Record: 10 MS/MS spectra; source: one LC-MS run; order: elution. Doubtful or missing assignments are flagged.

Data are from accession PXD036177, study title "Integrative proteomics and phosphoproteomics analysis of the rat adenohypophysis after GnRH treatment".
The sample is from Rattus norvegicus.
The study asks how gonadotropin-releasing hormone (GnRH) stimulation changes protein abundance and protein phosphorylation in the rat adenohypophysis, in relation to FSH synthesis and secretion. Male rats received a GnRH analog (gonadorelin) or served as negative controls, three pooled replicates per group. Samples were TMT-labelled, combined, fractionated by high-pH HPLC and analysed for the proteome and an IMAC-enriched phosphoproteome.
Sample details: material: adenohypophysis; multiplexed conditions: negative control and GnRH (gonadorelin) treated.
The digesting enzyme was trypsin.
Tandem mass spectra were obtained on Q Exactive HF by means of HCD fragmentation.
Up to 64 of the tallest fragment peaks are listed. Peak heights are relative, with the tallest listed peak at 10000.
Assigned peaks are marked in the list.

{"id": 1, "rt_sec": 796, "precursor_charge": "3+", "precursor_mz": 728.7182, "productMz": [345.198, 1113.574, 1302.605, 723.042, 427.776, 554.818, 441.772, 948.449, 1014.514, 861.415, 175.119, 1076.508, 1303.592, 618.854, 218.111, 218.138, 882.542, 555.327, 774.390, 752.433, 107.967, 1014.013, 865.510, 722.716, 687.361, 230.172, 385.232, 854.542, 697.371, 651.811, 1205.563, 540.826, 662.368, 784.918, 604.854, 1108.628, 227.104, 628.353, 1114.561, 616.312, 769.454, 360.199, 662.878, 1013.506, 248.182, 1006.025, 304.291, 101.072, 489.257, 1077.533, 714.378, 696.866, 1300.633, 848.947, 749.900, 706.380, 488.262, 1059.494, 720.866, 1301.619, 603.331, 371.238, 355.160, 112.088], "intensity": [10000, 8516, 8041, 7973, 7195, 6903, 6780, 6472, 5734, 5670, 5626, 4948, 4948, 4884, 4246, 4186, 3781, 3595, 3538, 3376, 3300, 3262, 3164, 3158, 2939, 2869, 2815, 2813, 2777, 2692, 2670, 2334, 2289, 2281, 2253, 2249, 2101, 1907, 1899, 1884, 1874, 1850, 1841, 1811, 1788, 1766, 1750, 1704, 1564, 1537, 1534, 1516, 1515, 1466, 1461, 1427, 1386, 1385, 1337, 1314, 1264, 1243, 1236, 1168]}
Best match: unknown

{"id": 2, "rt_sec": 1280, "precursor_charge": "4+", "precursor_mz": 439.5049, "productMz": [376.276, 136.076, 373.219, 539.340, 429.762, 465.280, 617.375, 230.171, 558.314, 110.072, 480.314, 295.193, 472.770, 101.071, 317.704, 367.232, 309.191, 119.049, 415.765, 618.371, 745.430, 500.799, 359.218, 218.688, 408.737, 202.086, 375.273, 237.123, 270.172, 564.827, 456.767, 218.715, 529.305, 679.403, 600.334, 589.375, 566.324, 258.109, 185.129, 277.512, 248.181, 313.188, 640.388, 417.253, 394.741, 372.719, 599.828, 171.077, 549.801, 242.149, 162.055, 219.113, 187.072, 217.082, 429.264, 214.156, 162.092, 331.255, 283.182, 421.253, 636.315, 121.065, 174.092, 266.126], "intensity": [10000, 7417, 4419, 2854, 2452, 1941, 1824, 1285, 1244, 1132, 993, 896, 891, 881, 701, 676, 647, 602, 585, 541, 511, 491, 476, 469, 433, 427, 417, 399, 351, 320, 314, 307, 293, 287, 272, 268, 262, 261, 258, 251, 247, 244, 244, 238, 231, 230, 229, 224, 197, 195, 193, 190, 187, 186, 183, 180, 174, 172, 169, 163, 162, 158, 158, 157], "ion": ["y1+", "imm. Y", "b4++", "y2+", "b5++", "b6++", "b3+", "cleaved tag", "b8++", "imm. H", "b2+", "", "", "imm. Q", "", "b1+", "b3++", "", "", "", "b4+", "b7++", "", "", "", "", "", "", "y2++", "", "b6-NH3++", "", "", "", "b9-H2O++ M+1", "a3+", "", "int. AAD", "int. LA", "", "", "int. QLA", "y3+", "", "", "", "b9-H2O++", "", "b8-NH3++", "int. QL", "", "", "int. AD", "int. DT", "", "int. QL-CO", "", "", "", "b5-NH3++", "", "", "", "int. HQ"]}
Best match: [TMT6plex]-HLHQLAADTYK[TMT6plex] - confident
Formula: C74[13C]8H129N19[15N]2O21 | Theoretical neutral mass: 1753.9881 Da | Organism: Rattus norvegicus | Peptide ends: one end was not made by the enzyme

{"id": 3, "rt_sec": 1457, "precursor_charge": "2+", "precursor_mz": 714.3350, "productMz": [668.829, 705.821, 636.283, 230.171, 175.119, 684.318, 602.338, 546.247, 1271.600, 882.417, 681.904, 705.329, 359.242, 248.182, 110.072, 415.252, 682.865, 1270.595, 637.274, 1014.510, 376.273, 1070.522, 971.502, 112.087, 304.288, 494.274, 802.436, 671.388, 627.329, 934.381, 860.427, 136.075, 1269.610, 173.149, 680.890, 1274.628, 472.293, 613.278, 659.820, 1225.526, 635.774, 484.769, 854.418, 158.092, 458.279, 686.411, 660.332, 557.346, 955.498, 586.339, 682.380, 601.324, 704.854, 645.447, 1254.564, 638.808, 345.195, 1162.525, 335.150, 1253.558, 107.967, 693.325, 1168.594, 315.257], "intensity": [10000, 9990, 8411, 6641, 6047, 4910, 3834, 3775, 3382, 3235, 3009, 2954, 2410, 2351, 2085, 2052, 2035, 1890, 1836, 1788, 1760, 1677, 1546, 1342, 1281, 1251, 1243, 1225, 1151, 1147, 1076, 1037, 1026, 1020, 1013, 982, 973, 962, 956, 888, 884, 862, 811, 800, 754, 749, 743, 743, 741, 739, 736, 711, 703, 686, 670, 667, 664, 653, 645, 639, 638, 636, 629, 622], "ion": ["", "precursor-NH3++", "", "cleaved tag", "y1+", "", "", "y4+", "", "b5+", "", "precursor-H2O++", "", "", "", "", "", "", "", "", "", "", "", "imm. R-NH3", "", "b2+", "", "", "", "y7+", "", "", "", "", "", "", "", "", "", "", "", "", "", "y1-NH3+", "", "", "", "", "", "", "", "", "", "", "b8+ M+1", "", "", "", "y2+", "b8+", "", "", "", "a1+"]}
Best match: [TMT6plex]-LEC[Carbamidomethyl]VEPNC[Carbamidomethyl]R plus a sodium ion in place of a proton (+21.982 Da), site not determined - probable

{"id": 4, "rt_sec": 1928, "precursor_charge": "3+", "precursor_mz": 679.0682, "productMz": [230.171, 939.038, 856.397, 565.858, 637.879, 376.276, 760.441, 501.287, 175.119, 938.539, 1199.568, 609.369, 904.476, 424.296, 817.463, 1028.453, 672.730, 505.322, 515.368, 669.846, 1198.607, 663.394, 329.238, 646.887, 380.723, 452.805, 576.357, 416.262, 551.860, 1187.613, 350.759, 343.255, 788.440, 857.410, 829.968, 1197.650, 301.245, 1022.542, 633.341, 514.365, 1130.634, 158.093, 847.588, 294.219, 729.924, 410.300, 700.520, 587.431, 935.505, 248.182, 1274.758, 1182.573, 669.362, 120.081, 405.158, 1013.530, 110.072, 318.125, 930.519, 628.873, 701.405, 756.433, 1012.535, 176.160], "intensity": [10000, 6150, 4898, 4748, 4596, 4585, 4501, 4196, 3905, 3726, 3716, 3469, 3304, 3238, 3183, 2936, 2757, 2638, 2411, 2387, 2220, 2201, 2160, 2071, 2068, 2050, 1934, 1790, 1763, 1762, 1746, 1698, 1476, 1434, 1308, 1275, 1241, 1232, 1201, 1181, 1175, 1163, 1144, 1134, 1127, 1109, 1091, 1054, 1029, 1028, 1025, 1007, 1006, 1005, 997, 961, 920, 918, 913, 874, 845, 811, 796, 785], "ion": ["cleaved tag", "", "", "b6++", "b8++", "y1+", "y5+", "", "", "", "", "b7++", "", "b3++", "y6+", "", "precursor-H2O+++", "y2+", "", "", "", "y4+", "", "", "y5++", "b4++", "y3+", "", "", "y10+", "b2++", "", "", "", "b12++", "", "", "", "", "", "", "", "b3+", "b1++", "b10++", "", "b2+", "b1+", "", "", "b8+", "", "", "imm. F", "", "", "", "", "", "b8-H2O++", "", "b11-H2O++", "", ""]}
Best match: [TMT6plex]-K[TMT6plex]LFGPESGPSAEK[TMT6plex] as its M+1 isotope - confident
Formula: C84[13C]12H155N18[15N]3O26 | Theoretical neutral mass: 2033.1766 Da

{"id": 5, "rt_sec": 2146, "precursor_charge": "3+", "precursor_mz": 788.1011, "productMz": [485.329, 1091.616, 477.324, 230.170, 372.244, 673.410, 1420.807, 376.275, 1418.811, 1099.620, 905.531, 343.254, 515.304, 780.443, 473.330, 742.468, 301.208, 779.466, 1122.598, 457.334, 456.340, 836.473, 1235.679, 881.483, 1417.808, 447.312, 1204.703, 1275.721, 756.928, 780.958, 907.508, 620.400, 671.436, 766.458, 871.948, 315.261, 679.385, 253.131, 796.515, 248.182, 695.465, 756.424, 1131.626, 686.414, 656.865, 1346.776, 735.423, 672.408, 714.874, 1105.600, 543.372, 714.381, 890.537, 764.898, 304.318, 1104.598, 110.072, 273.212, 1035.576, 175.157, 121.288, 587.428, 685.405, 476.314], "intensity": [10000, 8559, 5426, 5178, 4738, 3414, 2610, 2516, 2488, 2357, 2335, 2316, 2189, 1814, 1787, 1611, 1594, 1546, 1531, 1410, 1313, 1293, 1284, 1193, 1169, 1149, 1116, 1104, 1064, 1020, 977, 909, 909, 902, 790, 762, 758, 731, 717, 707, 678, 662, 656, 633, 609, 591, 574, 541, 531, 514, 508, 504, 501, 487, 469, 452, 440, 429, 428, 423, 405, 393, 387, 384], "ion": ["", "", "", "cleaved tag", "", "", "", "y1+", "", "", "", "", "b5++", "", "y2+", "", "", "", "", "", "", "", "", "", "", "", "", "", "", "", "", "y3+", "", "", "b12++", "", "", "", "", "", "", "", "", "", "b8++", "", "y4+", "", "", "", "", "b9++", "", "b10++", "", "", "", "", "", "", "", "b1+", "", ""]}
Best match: [TMT6plex]-K[TMT6plex]PTEDPAN[Deamidated]DTVDFPK[TMT6plex] - probable
Formula: C97[13C]12H171N20[15N]3O34 | Theoretical neutral mass: 2361.2672 Da | Organism: Rattus norvegicus

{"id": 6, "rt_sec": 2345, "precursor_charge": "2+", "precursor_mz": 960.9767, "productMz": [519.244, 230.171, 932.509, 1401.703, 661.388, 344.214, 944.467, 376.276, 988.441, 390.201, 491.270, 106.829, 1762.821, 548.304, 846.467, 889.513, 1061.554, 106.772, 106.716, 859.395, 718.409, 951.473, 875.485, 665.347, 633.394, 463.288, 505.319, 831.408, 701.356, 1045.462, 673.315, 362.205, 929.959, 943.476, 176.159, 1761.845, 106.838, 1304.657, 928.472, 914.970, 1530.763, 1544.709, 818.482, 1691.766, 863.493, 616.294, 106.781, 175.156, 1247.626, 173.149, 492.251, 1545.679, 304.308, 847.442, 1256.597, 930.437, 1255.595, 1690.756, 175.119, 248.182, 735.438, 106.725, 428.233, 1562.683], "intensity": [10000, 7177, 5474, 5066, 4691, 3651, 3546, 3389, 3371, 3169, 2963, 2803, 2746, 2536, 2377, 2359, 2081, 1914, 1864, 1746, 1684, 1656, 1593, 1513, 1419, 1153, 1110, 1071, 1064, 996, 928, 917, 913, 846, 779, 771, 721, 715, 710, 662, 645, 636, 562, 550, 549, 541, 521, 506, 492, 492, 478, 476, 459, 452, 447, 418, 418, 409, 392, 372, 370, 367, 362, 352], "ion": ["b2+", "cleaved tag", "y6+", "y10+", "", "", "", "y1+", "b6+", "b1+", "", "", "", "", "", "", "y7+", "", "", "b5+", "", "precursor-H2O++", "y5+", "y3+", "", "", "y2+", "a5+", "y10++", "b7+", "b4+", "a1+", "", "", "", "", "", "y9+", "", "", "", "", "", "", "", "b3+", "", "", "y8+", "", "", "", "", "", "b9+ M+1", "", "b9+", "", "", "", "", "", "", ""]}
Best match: [TMT6plex]-C[Carbamidomethyl]EPGWEGPLC[Carbamidomethyl]EK[TMT6plex] as its M+1 isotope - confident
Formula: C78[13C]8H132N18[15N]2O25S2 | Theoretical neutral mass: 1918.9323 Da | Organism: Rattus norvegicus

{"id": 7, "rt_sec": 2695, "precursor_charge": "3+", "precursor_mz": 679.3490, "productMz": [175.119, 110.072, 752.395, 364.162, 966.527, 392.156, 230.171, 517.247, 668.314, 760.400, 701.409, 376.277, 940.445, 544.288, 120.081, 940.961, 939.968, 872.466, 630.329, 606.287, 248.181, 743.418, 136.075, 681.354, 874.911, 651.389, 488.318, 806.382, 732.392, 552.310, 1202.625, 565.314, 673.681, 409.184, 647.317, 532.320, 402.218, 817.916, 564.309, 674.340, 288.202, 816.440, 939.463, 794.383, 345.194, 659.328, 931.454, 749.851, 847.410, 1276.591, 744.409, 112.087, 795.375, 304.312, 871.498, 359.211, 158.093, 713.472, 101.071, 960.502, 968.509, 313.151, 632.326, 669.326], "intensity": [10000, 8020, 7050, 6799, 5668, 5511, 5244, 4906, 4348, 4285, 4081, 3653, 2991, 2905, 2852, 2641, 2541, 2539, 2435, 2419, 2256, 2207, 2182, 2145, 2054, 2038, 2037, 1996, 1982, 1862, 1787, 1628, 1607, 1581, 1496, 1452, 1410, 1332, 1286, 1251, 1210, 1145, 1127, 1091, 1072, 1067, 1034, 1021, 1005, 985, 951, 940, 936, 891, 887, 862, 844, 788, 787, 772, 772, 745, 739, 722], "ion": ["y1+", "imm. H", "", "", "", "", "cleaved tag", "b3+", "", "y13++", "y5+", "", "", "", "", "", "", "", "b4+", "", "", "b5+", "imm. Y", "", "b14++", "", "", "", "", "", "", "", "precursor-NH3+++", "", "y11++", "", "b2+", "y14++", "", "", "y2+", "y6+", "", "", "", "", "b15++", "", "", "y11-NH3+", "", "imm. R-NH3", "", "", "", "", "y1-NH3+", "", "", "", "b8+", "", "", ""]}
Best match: [TMT6plex]-GDDLLPAGTEDYIHIR + a sodium ion in place of a proton (+21.982 Da) (site open) - probable

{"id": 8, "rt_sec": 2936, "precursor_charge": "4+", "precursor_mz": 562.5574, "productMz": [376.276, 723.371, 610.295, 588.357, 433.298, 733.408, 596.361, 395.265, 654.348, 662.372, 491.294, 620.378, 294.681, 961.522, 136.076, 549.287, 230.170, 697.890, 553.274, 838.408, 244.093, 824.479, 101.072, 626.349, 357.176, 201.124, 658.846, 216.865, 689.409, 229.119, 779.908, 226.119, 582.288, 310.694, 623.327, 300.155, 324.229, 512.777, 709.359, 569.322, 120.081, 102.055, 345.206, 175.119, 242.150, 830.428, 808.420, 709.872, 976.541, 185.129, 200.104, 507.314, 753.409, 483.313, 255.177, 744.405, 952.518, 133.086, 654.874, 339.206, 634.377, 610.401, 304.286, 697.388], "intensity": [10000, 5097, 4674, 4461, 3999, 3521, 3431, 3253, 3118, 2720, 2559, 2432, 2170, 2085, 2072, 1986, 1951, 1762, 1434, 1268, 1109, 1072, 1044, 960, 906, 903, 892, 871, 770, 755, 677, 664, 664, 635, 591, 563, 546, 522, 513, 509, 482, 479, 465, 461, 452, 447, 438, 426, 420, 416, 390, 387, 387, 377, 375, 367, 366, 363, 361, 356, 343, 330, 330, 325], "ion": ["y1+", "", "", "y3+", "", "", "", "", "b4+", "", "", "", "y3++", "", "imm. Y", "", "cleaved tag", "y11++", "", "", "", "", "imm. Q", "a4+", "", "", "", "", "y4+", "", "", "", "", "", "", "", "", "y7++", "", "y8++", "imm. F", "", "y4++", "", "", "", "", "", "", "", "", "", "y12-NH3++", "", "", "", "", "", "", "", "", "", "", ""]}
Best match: [TMT6plex]-FGGYAQSGLLAEITPDK[TMT6plex] plus a sodium ion in place of a proton (+21.982 Da), site not determined - probable
Organism: Escherichia coli

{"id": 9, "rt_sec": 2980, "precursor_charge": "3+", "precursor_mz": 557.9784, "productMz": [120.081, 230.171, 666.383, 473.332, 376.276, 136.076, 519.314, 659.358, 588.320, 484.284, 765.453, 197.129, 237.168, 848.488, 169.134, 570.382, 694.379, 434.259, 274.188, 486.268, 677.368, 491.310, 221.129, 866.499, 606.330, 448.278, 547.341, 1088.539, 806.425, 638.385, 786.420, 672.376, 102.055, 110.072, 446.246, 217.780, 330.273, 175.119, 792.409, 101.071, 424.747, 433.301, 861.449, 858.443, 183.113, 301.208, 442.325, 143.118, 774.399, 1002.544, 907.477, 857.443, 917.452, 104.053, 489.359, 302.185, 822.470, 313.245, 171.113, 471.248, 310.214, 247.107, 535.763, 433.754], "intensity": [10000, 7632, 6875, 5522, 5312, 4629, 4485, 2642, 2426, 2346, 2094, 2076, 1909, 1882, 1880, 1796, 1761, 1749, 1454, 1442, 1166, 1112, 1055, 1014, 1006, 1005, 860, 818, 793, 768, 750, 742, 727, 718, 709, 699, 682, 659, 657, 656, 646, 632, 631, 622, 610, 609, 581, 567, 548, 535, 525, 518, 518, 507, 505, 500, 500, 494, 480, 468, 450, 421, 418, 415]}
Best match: not identified

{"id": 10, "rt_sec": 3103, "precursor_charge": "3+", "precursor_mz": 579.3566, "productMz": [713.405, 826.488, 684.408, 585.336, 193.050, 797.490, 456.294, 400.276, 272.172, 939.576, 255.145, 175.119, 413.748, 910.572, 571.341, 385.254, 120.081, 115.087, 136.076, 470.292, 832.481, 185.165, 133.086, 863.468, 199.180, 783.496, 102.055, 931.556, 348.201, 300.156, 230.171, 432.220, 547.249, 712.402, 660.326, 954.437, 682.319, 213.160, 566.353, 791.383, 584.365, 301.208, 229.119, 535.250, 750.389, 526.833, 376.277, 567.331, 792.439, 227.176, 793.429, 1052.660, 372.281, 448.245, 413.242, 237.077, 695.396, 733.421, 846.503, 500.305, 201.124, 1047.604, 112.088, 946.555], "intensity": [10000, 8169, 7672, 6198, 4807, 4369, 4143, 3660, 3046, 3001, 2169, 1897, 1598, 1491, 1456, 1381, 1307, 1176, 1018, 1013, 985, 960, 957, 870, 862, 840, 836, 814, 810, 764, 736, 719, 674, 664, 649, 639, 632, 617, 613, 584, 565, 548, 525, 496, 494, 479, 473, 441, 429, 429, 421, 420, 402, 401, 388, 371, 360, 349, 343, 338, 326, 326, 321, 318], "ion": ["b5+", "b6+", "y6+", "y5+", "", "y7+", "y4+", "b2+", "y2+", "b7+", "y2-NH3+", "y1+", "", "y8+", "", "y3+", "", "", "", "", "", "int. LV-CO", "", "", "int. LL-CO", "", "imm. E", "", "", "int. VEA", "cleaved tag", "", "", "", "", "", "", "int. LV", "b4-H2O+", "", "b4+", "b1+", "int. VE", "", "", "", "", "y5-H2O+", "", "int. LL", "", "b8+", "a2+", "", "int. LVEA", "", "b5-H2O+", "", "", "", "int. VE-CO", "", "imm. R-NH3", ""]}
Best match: [TMT6plex]-AVPSELLLVEAIPR - confident
Formula: C77[13C]4H139N18[15N]O22 | Theoretical neutral mass: 1735.0447 Da | Organism: Rattus norvegicus | Peptide ends: one end was not made by the enzyme